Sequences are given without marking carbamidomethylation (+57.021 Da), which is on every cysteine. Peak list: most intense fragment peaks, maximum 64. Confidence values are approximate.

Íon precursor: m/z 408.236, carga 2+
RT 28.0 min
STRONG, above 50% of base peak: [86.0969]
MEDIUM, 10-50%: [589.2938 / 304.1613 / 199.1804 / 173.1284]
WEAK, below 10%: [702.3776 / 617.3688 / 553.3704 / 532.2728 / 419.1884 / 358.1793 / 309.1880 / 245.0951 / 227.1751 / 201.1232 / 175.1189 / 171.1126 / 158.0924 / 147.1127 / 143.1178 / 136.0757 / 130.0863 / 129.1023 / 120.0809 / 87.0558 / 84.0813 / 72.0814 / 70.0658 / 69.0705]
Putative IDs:
  ILGLDER | secure
Modified residues: none | Chemical formula: C35H62N10O12 | Calculated monoisotopic mass: 814.4549 Da | Matched intensity: 80% | Protein's organism: Coprothermobacter proteolyticus | Precursor neutral mass: 814.457 Da
Annotation: 175.1189 = y1, 304.1613 = y2, 419.1884 = y3, 532.2728 = y4, 589.2938 = y5, 702.3776 = y6, 227.1751 = b2, 158.0924 = y1-NH3, 199.1804 = a2, 143.1178 = int(LG-CO), 171.1126 = int(LG), 86.0969 = immonium L/I

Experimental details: Sample details: organism: SEM1b microbial consortium (Ruminiclostridium thermocellum, Coprothermobacter proteolyticus, Methanothermobacter thermautotrophicus and others); material: cells from culture; medium: spruce cellulose medium; time: 23 h. The proteins had been digested by trypsin. How were the spectra acquired? On Q Exactive, using HCD.